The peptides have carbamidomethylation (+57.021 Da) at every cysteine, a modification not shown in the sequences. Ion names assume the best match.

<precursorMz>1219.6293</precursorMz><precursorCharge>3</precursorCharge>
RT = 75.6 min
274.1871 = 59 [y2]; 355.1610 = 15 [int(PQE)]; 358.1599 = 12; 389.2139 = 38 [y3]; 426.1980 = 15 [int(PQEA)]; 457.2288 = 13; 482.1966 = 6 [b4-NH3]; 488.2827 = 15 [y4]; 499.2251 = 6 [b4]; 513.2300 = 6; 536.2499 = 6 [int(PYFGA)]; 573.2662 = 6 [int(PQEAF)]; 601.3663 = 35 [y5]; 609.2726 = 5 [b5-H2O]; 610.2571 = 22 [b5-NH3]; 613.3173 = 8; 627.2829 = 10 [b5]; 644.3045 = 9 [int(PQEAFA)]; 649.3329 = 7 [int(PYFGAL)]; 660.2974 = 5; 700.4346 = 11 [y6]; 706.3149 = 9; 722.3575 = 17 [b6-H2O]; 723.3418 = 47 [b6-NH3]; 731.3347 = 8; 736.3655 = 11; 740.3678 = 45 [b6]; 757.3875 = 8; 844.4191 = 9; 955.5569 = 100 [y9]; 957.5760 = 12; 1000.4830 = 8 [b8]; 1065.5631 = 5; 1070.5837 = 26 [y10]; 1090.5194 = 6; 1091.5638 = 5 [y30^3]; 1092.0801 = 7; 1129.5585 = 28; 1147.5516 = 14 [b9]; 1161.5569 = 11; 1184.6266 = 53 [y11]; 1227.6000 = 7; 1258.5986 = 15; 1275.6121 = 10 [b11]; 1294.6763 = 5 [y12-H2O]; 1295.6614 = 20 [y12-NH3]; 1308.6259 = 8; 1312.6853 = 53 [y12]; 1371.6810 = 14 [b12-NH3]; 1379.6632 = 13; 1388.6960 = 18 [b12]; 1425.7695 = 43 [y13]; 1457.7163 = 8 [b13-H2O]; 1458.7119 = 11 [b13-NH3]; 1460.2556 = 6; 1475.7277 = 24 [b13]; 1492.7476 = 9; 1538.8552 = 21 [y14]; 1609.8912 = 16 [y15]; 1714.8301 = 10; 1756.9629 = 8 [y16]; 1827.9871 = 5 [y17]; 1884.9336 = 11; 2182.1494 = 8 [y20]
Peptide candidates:
#1 QQQNQLPYFGALSPQEAFALLQNDPSAVLVDVR	very strong
PTMs: none | Monoisotopic mass: 3655.8635 Da | Error: +0.7 ppm | Explained intensity: 78% | Bonds covered: 23 of 32
Another precursor seems to contribute: DIEVVGINDLLEPDYLAYM[+15.9949]LK, 2+, precursor 1220.12. Ions: b3 358.1599, b4 457.2288, b6 613.3173, y9 1129.5585, y10 1258.5986

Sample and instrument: Organism of origin: Cupriavidus necator H16. Sample details: strain: H16 (DSM 428); genome: GCA_000009285.2; material: whole cells; setting: chemostat steady state; medium: minimal medium, ammonium limitation (fructose carbon source); dilution rate: 0.20 per hour. Cleavage enzyme: trypsin. Instrument and fragmentation method: Q Exactive HF, HCD.